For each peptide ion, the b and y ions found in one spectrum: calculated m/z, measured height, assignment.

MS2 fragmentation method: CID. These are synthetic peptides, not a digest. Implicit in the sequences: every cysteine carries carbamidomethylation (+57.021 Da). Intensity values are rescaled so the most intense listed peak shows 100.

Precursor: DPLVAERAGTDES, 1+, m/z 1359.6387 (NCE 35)
[
m/z 1244.612 (I=100) [y12]
m/z 1010.527 (I=19) [b10]
m/z 1125.553 (I=17) [b11]
m/z 1147.559 (I=4) [y11]
m/z 1254.596 (I=4) [b12]
m/z 735.327 (I=3) [y7]
m/z 1034.475 (I=1) [y10]
m/z 781.420 (I=1) [b7]
m/z 935.406 (I=1) [y9]
m/z 864.369 (I=1) [y8]
m/z 852.457 (I=1) [b8]
m/z 625.319 (I=1) [b6]
m/z 909.479 (I=1) [b9]
m/z 425.239 (I=1) [b4]
m/z 496.277 (I=1) [b5]
m/z 579.226 (I=1) [y6]
m/z 451.167 (I=1) [y4]
m/z 508.189 (I=1) [y5]
]

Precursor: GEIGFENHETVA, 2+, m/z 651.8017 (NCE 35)
[
m/z 607.278 (I=100) [b11^2+]
m/z 558.770 (I=27) [y10^2+]
m/z 1114.480 (I=18) [b10]
m/z 1003.448 (I=12) [y9]
m/z 557.744 (I=11) [b10^2+]
m/z 799.358 (I=7) [y7]
m/z 633.288 (I=5) [b6]
m/z 946.427 (I=4) [y8]
m/z 504.245 (I=4) [b5]
m/z 670.315 (I=3) [y6]
m/z 300.155 (I=3) [b3]
m/z 1013.432 (I=2) [b9]
m/z 556.273 (I=2) [y5]
m/z 189.123 (I=2) [y2]
m/z 1116.532 (I=2) [y10]
m/z 884.390 (I=1) [b8]
m/z 502.228 (I=1) [y9^2+]
m/z 357.177 (I=1) [b4]
m/z 747.331 (I=1) [b7]
m/z 290.171 (I=1) [y3]
m/z 419.214 (I=1) [y4]
m/z 507.220 (I=1) [b9^2+]
m/z 623.291 (I=1) [y11^2+]
m/z 1213.548 (I=1) [b11]
m/z 187.071 (I=1) [b2]
m/z 400.183 (I=1) [y7^2+]
m/z 473.717 (I=1) [y8^2+]
m/z 442.698 (I=1) [b8^2+]
]

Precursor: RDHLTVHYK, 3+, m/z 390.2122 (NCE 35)
[
m/z 409.194 (I=100) [b3]
m/z 380.721 (I=87) [y6^2+]
m/z 430.230 (I=66) [b7^2+]
m/z 647.351 (I=59) [y5]
m/z 511.762 (I=56) [b8^2+]
m/z 312.167 (I=35) [b5^2+]
m/z 546.303 (I=32) [y4]
m/z 261.643 (I=29) [b4^2+]
m/z 310.176 (I=25) [y2]
m/z 272.135 (I=20) [b2]
m/z 449.251 (I=19) [y7^2+]
m/z 722.394 (I=15) [b6]
m/z 447.235 (I=14) [y3]
m/z 205.101 (I=13) [b3^2+]
m/z 324.179 (I=13) [y5^2+]
m/z 522.278 (I=10) [b4]
m/z 147.113 (I=10) [y1]
m/z 273.655 (I=5) [y4^2+]
m/z 760.435 (I=5) [y6]
m/z 361.701 (I=5) [b6^2+]
m/z 623.326 (I=3) [b5]
m/z 506.764 (I=3) [y8^2+]
m/z 224.121 (I=2) [y3^2+]
m/z 859.453 (I=2) [b7]
m/z 897.494 (I=1) [y7]
]

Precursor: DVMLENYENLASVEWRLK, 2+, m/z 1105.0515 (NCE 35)
[
m/z 917.520 (I=100) [y7]
m/z 988.557 (I=90) [y8]
m/z 1047.538 (I=74) [y17^2+]
m/z 731.420 (I=67) [y5]
m/z 602.377 (I=65) [y4]
m/z 1215.684 (I=57) [y10]
m/z 1344.727 (I=50) [y11]
m/z 1621.833 (I=49) [y13]
m/z 998.004 (I=47) [y16^2+]
m/z 1221.546 (I=36) [b10]
m/z 1507.790 (I=35) [y12]
m/z 830.488 (I=30) [y6]
m/z 932.484 (I=26) [y15^2+]
m/z 1750.876 (I=24) [y14]
m/z 865.376 (I=24) [b7]
m/z 811.420 (I=23) [y13^2+]
m/z 875.942 (I=21) [y14^2+]
m/z 1292.583 (I=21) [b11]
m/z 1031.999 (I=18) [b17^2+]
m/z 994.419 (I=12) [b8]
m/z 1863.960 (I=10) [y15]
m/z 975.457 (I=9) [b16^2+]
m/z 1949.906 (I=9) [b16]
m/z 588.270 (I=8) [b5]
m/z 416.298 (I=7) [y3]
m/z 1607.726 (I=7) [b14]
m/z 459.227 (I=7) [b4]
m/z 1478.683 (I=6) [b13]
m/z 702.313 (I=6) [b6]
m/z 1379.615 (I=5) [b12]
m/z 346.143 (I=5) [b3]
m/z 754.399 (I=4) [y12^2+]
m/z 1108.462 (I=4) [b9]
m/z 672.867 (I=3) [y11^2+]
m/z 608.346 (I=3) [y10^2+]
m/z 1793.805 (I=2) [b15]
m/z 551.324 (I=1) [y9^2+]
m/z 1995.000 (I=1) [y16]
]

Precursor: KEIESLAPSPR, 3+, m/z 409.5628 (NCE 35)
[
m/z 386.216 (I=100) [b7^2+]
m/z 456.257 (I=75) [y4]
m/z 228.632 (I=46) [y4^2+]
m/z 700.388 (I=20) [b6]
m/z 771.425 (I=15) [b7]
m/z 350.697 (I=12) [b6^2+]
m/z 264.150 (I=11) [y5^2+]
m/z 527.294 (I=5) [y5]
m/z 359.204 (I=4) [y3]
m/z 272.172 (I=3) [y2]
m/z 587.304 (I=2) [b5]
m/z 129.576 (I=1) [b2^2+]
m/z 434.742 (I=1) [b8^2+]
m/z 364.208 (I=1) [y7^2+]
m/z 175.119 (I=1) [y1]
m/z 371.229 (I=1) [b3]
m/z 478.258 (I=1) [b9^2+]
m/z 500.271 (I=1) [b4]
m/z 549.793 (I=1) [y10^2+]
m/z 640.378 (I=1) [y6]
m/z 526.785 (I=1) [b10^2+]
m/z 294.155 (I=1) [b5^2+]
m/z 186.118 (I=1) [b3^2+]
m/z 485.272 (I=1) [y9^2+]
m/z 428.730 (I=1) [y8^2+]
m/z 180.106 (I=1) [y3^2+]
m/z 258.145 (I=1) [b2]
m/z 136.589 (I=1) [y2^2+]
m/z 250.639 (I=1) [b4^2+]
m/z 727.410 (I=1) [y7]
m/z 1098.579 (I=1) [y10]
m/z 868.477 (I=1) [b8]
m/z 856.452 (I=1) [y8]
]

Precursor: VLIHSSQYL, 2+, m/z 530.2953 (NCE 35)
[
m/z 464.748 (I=100) [b8^2+]
m/z 765.425 (I=61) [b7]
m/z 928.489 (I=43) [b8]
m/z 295.165 (I=39) [y2]
m/z 847.431 (I=14) [y7]
m/z 463.303 (I=7) [b4]
m/z 213.160 (I=5) [b2]
m/z 734.347 (I=3) [y6]
m/z 637.367 (I=3) [b6]
m/z 597.288 (I=3) [y5]
m/z 383.216 (I=3) [b7^2+]
m/z 423.224 (I=2) [y3]
m/z 550.335 (I=2) [b5]
m/z 510.256 (I=1) [y4]
m/z 326.244 (I=1) [b3]
m/z 424.219 (I=1) [y7^2+]
m/z 480.761 (I=1) [y8^2+]
m/z 960.515 (I=1) [y8]
m/z 232.155 (I=1) [b4^2+]
m/z 275.671 (I=1) [b5^2+]
m/z 319.187 (I=1) [b6^2+]
m/z 367.677 (I=1) [y6^2+]
]

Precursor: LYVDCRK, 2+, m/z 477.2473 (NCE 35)
[
m/z 677.340 (I=100) [y5]
m/z 463.245 (I=97) [y3]
m/z 578.271 (I=51) [y4]
m/z 277.155 (I=43) [b2]
m/z 339.174 (I=42) [y5^2+]
m/z 807.382 (I=19) [b6]
m/z 491.250 (I=16) [b4]
m/z 303.214 (I=10) [y2]
m/z 376.223 (I=10) [b3]
m/z 404.195 (I=10) [b6^2+]
m/z 147.113 (I=9) [y1]
m/z 651.281 (I=7) [b5]
m/z 289.639 (I=5) [y4^2+]
m/z 840.403 (I=5) [y6]
]

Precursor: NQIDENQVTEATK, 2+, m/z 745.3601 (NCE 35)
[
m/z 1134.527 (I=100) [y10]
m/z 1247.611 (I=76) [y11]
m/z 549.288 (I=38) [y5]
m/z 890.458 (I=28) [y8]
m/z 356.193 (I=25) [b3]
m/z 243.109 (I=21) [b2]
m/z 1019.500 (I=20) [y9]
m/z 648.356 (I=16) [y6]
m/z 448.240 (I=14) [y4]
m/z 776.415 (I=12) [y7]
m/z 941.432 (I=11) [b8]
m/z 319.198 (I=11) [y3]
m/z 600.262 (I=9) [b5]
m/z 1343.607 (I=7) [b12]
m/z 1171.523 (I=7) [b10]
m/z 842.364 (I=7) [b7]
m/z 471.220 (I=7) [b4]
m/z 688.339 (I=6) [y12^2+]
m/z 1242.560 (I=6) [b11]
m/z 624.309 (I=5) [y11^2+]
m/z 1042.480 (I=5) [b9]
m/z 714.305 (I=5) [b6]
m/z 248.160 (I=5) [y2]
m/z 567.767 (I=1) [y10^2+]
m/z 510.254 (I=1) [y9^2+]
]

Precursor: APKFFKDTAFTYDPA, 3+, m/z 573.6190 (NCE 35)
[
m/z 766.875 (I=100) [b13^2+]
m/z 709.361 (I=8) [b12^2+]
m/z 187.108 (I=6) [y2]
m/z 815.401 (I=3) [b14^2+]
m/z 302.135 (I=2) [y3]
m/z 885.399 (I=1) [y8]
m/z 627.830 (I=1) [b11^2+]
m/z 503.771 (I=1) [b9^2+]
m/z 713.314 (I=1) [y6]
m/z 468.253 (I=1) [b8^2+]
m/z 444.261 (I=1) [b4]
m/z 564.764 (I=1) [y10^2+]
m/z 465.198 (I=1) [y4]
m/z 566.246 (I=1) [y5]
m/z 591.329 (I=1) [b5]
m/z 417.729 (I=1) [b7^2+]
m/z 719.424 (I=1) [b6]
m/z 824.406 (I=1) [y14^2+]
m/z 775.880 (I=1) [y13^2+]
m/z 360.216 (I=1) [b6^2+]
m/z 297.192 (I=1) [b3]
m/z 577.306 (I=1) [b10^2+]
m/z 711.832 (I=1) [y12^2+]
m/z 784.351 (I=1) [y7]
m/z 1006.536 (I=1) [b9]
m/z 935.499 (I=1) [b8]
m/z 834.451 (I=1) [b7]
m/z 638.298 (I=1) [y11^2+]
m/z 1153.604 (I=1) [b10]
m/z 1000.426 (I=1) [y9]
]

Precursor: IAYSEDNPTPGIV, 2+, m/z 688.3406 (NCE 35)
[
m/z 991.437 (I=100) [b9]
m/z 385.245 (I=64) [y4]
m/z 679.293 (I=31) [b6]
m/z 583.345 (I=26) [y6]
m/z 1145.511 (I=22) [b11]
m/z 793.336 (I=21) [b7]
m/z 1028.490 (I=20) [y10]
m/z 348.192 (I=14) [b3]
m/z 1258.595 (I=9) [b12]
m/z 697.388 (I=7) [y7]
m/z 564.266 (I=6) [b5]
m/z 812.415 (I=4) [y8]
m/z 890.389 (I=4) [b8]
m/z 486.292 (I=4) [y5]
m/z 941.457 (I=2) [y9]
m/z 435.224 (I=2) [b4]
m/z 231.170 (I=1) [y2]
m/z 1088.490 (I=1) [b10]
m/z 288.192 (I=1) [y3]
m/z 1191.553 (I=1) [y11]
m/z 1262.590 (I=1) [y12]
]

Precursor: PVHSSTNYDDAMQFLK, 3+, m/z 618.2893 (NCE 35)
[
m/z 501.220 (I=100) [b9^2+]
m/z 558.733 (I=98) [b10^2+]
m/z 852.428 (I=74) [y7]
m/z 666.364 (I=72) [y5]
m/z 967.455 (I=62) [y8]
m/z 853.878 (I=57) [b15^2+]
m/z 594.252 (I=57) [b11^2+]
m/z 723.342 (I=56) [b7]
m/z 723.801 (I=56) [b13^2+]
m/z 609.299 (I=56) [b6]
m/z 535.324 (I=48) [y4]
m/z 737.401 (I=47) [y6]
m/z 443.706 (I=42) [b8^2+]
m/z 565.763 (I=33) [y9^2+]
m/z 797.336 (I=31) [b14^2+]
m/z 407.265 (I=26) [y3]
m/z 886.405 (I=18) [b8]
m/z 659.772 (I=15) [b12^2+]
m/z 426.718 (I=11) [y7^2+]
m/z 484.231 (I=11) [y8^2+]
m/z 362.175 (I=10) [b7^2+]
m/z 260.197 (I=10) [y2]
m/z 421.219 (I=9) [b4]
m/z 673.308 (I=7) [y11^2+]
m/z 1001.432 (I=7) [b9]
m/z 1130.519 (I=6) [y9]
m/z 1116.459 (I=5) [b10]
m/z 1187.496 (I=5) [b11]
m/z 508.251 (I=4) [b5]
m/z 828.870 (I=4) [y14^2+]
m/z 369.204 (I=3) [y6^2+]
m/z 334.187 (I=3) [b3]
m/z 716.824 (I=2) [y12^2+]
m/z 333.686 (I=2) [y5^2+]
m/z 878.404 (I=2) [y15^2+]
m/z 622.784 (I=2) [y10^2+]
m/z 760.340 (I=1) [y13^2+]
m/z 254.629 (I=1) [b5^2+]
m/z 197.128 (I=1) [b2]
m/z 1318.537 (I=1) [b12]
m/z 268.166 (I=1) [y4^2+]
m/z 1244.562 (I=1) [y10]
]

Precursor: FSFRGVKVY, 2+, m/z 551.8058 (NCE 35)
[
m/z 461.269 (I=100) [b8^2+]
m/z 822.462 (I=30) [b7]
m/z 694.367 (I=12) [b6]
m/z 281.150 (I=10) [y2]
m/z 411.735 (I=9) [b7^2+]
m/z 182.081 (I=5) [y1]
m/z 921.531 (I=4) [b8]
m/z 409.245 (I=4) [y3]
m/z 434.756 (I=3) [y7^2+]
m/z 478.272 (I=2) [y8^2+]
m/z 538.277 (I=2) [b4]
m/z 235.108 (I=2) [b2]
m/z 868.504 (I=2) [y7]
m/z 721.436 (I=1) [y6]
m/z 955.536 (I=1) [y8]
m/z 508.313 (I=1) [y4]
m/z 565.334 (I=1) [y5]
m/z 595.299 (I=1) [b5]
m/z 283.171 (I=1) [y5^2+]
m/z 298.153 (I=1) [b5^2+]
m/z 382.176 (I=1) [b3]
m/z 361.221 (I=1) [y6^2+]
]